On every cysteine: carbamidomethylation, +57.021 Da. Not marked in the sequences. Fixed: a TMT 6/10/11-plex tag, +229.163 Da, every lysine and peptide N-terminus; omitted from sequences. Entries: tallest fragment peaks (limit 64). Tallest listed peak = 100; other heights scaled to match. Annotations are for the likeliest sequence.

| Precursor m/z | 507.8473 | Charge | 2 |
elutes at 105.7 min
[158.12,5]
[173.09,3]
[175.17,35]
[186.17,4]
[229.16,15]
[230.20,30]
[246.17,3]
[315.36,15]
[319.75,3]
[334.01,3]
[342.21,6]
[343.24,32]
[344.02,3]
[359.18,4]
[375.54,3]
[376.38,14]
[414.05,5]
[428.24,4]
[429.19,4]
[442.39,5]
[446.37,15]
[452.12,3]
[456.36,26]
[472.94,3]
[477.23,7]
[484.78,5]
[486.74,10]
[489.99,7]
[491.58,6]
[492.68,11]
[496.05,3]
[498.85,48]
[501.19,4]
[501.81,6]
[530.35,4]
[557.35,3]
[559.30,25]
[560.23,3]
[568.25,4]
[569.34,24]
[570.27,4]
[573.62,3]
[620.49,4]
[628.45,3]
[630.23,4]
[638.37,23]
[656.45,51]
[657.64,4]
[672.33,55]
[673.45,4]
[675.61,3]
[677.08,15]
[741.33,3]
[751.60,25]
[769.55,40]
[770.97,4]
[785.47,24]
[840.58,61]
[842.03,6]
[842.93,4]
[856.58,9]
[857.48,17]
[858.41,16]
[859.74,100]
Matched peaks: y(1) +R = 175.17, y(2) +A = 246.17, y(3) +I = 359.18, y(4) +S = 446.37, y(5) +L = 559.30, y(6) +L = 672.33, b(1) +L = 343.24, b(2) +L = 456.36, b(3) +L = 569.34, b(4) +S = 656.45, b(5) +I = 769.55, b(6) +A = 840.58, y(1)-NH3 = 158.12, y(2)-NH3 = 229.16, y(3)-NH3 = 342.21, y(4)-NH3 = 429.19, b(4)-H2O = 638.37, b(5)-H2O = 751.60, a(1) = 315.36, a(4) = 628.45, p-H2O 2+ = 498.85, y(5) 13C = 560.23, b(3) 13C = 570.27, b(4) 13C = 657.64, y(6) 13C = 673.45
Likeliest peptide: LLLSIAR (confidence 0.99)
Modifications: only the fixed ones; Chemical formula: C44[13C]4H88N11[15N]O11; Monoisotopic mass: 1013.6800 Da; Bond coverage: 6 of 6; Measured neutral mass: 1013.680 Da

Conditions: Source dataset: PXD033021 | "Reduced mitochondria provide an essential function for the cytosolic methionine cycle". The sample analysed here came from Paratrimastix pyriformis. Digestion was done with trypsin. Which instrument and fragmentation? Orbitrap Fusion and CID. Low-resolution MS/MS; allow 0.5 m/z on fragment masses.